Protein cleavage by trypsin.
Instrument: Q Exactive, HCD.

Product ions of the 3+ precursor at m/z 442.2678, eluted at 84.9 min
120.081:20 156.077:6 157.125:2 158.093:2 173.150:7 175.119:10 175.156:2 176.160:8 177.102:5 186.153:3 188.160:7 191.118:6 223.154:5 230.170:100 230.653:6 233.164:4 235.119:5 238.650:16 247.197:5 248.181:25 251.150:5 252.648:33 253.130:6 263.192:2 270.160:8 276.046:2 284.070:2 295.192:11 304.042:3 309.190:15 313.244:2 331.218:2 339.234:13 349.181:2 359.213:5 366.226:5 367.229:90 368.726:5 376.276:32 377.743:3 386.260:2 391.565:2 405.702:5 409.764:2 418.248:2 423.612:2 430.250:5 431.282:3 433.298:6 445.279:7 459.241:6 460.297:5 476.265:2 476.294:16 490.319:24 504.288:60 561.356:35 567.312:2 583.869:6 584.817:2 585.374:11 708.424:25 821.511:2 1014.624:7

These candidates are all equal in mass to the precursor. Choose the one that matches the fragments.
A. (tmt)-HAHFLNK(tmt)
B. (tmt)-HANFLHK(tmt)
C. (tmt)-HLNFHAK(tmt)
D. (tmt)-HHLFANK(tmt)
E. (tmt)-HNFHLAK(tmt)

Option D, (tmt)-HHLFANK(tmt).

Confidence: firm, 99%
Annotation: 120.081 is imm(F), 223.154 is internal HL-CO, 230.170 is cleaved tag, 251.150 is internal HL, 252.648 is b2++, 309.190 is b3++, 339.234 is a1, 367.229 is b1, 376.276 is y1, 476.294 is a2, 490.319 is y2, 504.288 is b2, 561.356 is y3, 708.424 is y4, 821.511 is y5